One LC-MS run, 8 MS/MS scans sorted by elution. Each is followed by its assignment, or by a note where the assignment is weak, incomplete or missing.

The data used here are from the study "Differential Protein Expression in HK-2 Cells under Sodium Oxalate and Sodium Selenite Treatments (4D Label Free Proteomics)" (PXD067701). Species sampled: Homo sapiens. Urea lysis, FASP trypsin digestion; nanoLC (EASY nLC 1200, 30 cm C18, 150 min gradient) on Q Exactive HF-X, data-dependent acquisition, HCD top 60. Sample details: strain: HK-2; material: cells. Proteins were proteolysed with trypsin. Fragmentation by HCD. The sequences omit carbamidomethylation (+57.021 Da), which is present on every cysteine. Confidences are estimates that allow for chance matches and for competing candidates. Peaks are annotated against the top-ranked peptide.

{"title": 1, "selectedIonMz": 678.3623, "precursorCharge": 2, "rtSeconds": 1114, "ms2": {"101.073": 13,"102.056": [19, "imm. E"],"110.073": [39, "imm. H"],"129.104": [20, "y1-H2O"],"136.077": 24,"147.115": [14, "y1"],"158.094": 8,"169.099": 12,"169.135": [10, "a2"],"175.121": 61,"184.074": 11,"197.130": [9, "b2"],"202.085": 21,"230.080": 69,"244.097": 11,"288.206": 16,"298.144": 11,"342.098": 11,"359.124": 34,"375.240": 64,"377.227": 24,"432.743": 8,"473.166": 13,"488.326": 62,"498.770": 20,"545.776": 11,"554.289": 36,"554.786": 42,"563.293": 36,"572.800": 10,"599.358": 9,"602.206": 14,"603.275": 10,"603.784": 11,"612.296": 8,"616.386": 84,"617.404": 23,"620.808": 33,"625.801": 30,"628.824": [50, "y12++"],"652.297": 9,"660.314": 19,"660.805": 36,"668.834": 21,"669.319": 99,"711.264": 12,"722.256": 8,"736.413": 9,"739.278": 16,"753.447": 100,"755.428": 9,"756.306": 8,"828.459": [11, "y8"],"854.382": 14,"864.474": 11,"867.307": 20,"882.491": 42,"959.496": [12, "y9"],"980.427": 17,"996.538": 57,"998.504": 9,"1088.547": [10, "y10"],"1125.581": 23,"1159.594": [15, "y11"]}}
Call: VPAEMGTHTVSVK
Confidence: 80%
Also possible: none
Neutral mass: 1354.710 Da

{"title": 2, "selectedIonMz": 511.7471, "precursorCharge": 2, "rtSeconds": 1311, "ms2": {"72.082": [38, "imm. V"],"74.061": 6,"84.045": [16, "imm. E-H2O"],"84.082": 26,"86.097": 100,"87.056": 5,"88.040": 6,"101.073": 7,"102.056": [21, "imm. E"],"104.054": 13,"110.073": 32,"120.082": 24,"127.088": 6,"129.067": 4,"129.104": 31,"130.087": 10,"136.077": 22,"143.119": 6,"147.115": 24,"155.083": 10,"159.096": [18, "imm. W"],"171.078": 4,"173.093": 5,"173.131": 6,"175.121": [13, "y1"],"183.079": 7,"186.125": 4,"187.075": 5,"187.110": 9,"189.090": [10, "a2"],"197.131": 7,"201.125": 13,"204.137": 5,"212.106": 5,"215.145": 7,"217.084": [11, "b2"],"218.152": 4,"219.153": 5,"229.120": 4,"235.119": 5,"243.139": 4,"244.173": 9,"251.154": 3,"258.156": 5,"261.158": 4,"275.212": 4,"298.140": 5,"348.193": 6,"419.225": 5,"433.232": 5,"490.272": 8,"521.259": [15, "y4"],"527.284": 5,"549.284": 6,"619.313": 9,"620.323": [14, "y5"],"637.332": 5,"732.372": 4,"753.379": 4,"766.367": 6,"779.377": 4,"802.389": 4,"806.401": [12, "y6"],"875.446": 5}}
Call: SEWVSCVR
Confidence: 65%
Also possible: none
Neutral mass: 1021.480 Da

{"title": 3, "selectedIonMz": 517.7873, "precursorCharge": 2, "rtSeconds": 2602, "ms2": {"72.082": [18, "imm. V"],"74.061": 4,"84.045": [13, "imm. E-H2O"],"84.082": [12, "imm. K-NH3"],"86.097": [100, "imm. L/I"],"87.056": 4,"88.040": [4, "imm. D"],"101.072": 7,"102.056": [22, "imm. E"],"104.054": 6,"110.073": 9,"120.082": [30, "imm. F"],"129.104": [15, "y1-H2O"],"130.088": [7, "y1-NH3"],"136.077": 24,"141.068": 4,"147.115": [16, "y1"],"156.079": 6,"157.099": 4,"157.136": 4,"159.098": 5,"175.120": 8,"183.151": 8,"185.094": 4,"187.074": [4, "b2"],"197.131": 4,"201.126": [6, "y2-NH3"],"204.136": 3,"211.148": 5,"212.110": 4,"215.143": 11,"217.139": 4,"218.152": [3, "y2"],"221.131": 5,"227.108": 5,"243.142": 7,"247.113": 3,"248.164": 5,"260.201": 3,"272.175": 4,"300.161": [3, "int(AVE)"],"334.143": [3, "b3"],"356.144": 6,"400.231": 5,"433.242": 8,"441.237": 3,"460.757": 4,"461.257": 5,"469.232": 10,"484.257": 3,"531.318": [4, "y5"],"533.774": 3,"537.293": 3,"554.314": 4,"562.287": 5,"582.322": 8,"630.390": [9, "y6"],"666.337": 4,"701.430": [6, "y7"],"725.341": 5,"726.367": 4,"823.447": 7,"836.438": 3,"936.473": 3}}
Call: ADFAVEALAK
Confidence: 85%
Also possible: none
PTMs: none | Theoretical neutral mass: 1033.5444 Da | Matched intensity: 52% | Neutral mass: 1033.560 Da | Peptide ends: one end was not made by the enzyme

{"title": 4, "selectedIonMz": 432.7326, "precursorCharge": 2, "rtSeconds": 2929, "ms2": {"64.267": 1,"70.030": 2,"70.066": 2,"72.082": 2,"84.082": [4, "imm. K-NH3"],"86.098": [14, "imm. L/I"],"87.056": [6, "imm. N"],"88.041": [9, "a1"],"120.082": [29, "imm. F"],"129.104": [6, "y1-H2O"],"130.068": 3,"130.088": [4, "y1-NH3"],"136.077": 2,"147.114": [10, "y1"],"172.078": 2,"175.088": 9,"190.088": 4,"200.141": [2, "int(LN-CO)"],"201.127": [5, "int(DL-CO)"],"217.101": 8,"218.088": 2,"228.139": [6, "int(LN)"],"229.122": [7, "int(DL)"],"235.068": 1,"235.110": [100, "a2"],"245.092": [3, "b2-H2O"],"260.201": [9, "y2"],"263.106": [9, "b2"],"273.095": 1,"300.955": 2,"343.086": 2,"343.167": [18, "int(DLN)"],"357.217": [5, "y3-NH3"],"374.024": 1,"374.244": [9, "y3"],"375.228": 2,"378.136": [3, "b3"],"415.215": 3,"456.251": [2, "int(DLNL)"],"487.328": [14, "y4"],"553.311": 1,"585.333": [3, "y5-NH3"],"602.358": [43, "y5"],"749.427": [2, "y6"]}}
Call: DFDLNLK
Confidence: 99%
Also possible: none
PTMs: none | Theoretical neutral mass: 863.4389 Da | Matched intensity: 87% | Protein match: Neuroblast differentiation-associated protein AHNAK (AHNAK, Q09666) | Neutral mass: 863.451 Da | Peptide ends: one end was not made by the enzyme

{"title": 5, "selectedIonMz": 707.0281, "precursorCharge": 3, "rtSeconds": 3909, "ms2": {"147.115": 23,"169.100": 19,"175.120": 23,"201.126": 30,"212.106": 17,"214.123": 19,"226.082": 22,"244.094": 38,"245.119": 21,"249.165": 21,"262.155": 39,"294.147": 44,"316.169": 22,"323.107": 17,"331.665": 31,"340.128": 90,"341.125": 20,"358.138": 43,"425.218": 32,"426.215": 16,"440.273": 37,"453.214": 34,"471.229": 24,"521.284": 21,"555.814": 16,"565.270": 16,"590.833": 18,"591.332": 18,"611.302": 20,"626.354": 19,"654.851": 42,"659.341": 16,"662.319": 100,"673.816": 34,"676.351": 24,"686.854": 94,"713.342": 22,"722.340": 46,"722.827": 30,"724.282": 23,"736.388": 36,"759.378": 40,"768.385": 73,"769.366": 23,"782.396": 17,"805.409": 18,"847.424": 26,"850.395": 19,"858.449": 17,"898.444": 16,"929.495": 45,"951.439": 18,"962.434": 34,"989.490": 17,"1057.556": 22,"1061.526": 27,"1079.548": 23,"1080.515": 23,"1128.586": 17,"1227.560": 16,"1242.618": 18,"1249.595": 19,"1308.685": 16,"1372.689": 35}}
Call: no reliable match
Neutral mass: 2118.062 Da

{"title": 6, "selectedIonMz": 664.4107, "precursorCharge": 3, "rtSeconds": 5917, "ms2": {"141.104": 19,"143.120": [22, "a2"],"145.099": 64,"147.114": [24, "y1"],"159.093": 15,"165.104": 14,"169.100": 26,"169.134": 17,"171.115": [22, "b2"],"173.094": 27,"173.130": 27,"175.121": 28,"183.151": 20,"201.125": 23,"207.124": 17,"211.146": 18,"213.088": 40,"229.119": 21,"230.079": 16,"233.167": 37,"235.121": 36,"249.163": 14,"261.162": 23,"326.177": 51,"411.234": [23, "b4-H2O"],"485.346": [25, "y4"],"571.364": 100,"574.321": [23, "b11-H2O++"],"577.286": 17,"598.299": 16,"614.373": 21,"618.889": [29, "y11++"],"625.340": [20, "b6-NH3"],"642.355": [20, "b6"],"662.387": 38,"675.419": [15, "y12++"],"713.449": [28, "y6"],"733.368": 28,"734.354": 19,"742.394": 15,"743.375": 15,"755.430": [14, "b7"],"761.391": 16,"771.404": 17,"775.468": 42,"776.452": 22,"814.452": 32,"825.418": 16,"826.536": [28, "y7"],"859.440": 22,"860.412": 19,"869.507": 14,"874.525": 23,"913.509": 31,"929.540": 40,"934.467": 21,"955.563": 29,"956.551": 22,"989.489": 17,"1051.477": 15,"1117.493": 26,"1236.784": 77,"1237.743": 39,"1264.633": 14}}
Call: VASK[Carbamyl]NVIPALELVEPIKK
Confidence: 40%
Also possible: none
Neutral mass: 1990.210 Da

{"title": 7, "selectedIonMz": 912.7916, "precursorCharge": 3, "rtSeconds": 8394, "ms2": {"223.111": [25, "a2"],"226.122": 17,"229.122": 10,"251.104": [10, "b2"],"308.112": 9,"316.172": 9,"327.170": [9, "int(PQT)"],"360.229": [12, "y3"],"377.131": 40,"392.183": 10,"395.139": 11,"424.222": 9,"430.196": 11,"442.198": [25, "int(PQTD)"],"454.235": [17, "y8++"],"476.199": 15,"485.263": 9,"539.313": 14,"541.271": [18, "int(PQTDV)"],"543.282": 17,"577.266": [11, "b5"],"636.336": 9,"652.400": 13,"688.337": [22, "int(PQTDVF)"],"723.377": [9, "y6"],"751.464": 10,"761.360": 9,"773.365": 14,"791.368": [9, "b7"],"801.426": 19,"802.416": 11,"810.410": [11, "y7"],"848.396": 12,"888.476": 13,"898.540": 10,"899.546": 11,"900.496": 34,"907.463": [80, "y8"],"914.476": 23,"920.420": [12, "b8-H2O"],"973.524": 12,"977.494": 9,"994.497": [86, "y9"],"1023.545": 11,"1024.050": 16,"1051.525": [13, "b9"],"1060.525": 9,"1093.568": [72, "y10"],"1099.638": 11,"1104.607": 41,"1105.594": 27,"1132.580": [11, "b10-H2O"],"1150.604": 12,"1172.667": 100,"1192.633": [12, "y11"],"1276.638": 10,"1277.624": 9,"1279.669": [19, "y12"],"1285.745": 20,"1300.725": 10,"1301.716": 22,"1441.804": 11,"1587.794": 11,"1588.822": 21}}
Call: SYPQTDVFLVCFSVVSPSSFENVK
Confidence: 99%
Also possible: none
PTMs: only the fixed ones | Theoretical neutral mass: 2735.3153 Da | Matched intensity: 40% | Protein match: Cell division control protein 42 homolog (CDC42, P60953) | Neutral mass: 2735.353 Da | Peptide ends: one end was not made by the enzyme

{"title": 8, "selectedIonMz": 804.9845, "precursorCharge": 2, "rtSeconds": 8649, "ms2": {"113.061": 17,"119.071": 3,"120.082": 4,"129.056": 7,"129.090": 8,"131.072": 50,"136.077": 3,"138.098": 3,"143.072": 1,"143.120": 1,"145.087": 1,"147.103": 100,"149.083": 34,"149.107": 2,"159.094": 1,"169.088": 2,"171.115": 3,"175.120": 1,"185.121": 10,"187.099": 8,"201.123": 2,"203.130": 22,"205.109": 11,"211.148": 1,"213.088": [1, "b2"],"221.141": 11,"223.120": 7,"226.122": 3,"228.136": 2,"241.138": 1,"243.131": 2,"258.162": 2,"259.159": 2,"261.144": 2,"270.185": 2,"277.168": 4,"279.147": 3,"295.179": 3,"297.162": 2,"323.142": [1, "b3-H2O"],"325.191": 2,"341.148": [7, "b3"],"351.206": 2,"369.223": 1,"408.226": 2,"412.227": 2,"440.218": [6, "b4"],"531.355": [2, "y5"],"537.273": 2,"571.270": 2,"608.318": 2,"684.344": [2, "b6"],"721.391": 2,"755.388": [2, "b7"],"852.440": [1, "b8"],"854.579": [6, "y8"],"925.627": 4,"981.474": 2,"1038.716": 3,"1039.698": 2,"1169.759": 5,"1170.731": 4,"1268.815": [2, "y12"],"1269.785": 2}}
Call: DPQVMLAPLISIALK
Confidence: 90%
Also possible: none
PTMs: none | Theoretical neutral mass: 1607.9321 Da | Matched intensity: 7% | Protein match: Phosphoglucomutase-1 (PGM1, P36871) | Neutral mass: 1607.954 Da | Peptide ends: one end was not made by the enzyme